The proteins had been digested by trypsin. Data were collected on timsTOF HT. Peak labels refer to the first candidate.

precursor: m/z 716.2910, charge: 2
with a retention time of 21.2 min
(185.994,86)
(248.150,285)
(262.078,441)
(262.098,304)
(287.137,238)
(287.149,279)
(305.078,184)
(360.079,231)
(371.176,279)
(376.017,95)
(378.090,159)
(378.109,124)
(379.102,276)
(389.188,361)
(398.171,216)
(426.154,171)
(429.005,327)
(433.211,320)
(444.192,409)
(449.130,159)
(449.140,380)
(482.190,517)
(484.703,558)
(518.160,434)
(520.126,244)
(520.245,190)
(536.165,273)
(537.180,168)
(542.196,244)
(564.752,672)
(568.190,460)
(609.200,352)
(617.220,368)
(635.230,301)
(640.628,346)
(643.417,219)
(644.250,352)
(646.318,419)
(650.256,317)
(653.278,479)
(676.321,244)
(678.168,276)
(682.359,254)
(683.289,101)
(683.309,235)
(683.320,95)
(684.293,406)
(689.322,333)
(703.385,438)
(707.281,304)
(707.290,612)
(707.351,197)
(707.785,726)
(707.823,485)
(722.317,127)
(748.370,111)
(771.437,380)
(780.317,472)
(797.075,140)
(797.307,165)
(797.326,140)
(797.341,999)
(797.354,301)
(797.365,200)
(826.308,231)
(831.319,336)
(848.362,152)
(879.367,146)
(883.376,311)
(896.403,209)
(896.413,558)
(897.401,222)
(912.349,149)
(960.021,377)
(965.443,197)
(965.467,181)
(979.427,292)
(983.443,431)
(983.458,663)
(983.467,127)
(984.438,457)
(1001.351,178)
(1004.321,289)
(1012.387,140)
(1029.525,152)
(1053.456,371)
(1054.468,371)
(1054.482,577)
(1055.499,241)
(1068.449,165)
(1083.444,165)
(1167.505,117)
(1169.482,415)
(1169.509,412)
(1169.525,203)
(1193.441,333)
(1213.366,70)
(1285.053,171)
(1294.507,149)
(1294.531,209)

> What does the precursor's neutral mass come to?
Mass (neutral) 1430.567 Da, computed as (m/z − 1.00728) × 2.

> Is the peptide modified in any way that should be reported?
Yes, the following: oxidation on M1.

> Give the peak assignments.
y3 = 433.211, y4 = 520.245, y5 = 683.309, y6 = 797.341, y7 = 896.413, y8 = 983.443, y9 = 1054.482, y10 = 1169.509, b3 = 378.090, b4 = 449.130, b5 = 536.165, b6 = 635.230, b8 = 912.349, y2-NH3 = 287.137, y6-NH3 = 780.317, y7-NH3 = 879.367, y8-H2O = 965.443, b3-H2O = 360.079, b5-H2O = 518.160, b6-H2O = 617.220, prec-CH4SO 2+ = 684.293, prec-H2O 2+ = 707.281, prec-NH3 2+ = 707.785, y8 13C = 984.438

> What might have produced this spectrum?
M(+15.99)DDASVNYSEER (prob. 99%)

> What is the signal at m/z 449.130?
m/z 449.130 is assigned as b4, that is, the first 4 residues (MDDA), charge 1+.